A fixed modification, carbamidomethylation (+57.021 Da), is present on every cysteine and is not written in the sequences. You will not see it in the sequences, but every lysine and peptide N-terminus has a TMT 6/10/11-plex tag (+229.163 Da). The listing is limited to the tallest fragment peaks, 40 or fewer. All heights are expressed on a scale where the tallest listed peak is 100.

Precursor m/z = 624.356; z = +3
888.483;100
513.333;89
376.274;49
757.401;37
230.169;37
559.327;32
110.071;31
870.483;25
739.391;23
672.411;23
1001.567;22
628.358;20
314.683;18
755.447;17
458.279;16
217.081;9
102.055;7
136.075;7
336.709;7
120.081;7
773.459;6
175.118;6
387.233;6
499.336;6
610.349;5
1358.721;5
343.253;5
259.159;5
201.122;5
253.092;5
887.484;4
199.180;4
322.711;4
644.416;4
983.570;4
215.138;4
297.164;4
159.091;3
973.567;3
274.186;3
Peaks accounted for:
102.055: imm(E)
110.071: imm(H)
215.138: TI internal
217.081: DT internal
230.169: cleaved tag
253.092: N(+0.98)H internal
314.683: y3++
343.253: b1
376.274: y1
458.279: b2
513.333: y2
559.327: b3
610.349: y3-H2O
628.358: y3
644.416: a4
672.411: b4
739.391: y4-H2O
755.447: b5-H2O
757.401: y4
773.459: b5
870.483: y5
888.483: b6
973.567: a7
983.570: y6
1001.567: b7
1358.721: b10
Sequence: LDTITDIIEN(+0.98)HK, 99%
PTMs: deamidation on N10 | Calculated mass: 1870.0453 Da | Share of listed intensity explained: 89% | Cleavages seen: 11 of 11 | Source protein: Peripheral plasma membrane protein CASK (NEMVEDRAFT_v1g209174, A7SAA1) | Organism: Nematostella vectensis | Neutral mass: 1870.046 Da

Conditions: The sample was obtained from Nematostella vectensis. Recorded for this sample: material: decellularized mesoglea (extracellular matrix). Protease for the digest: trypsin. Instrument = Q Exactive.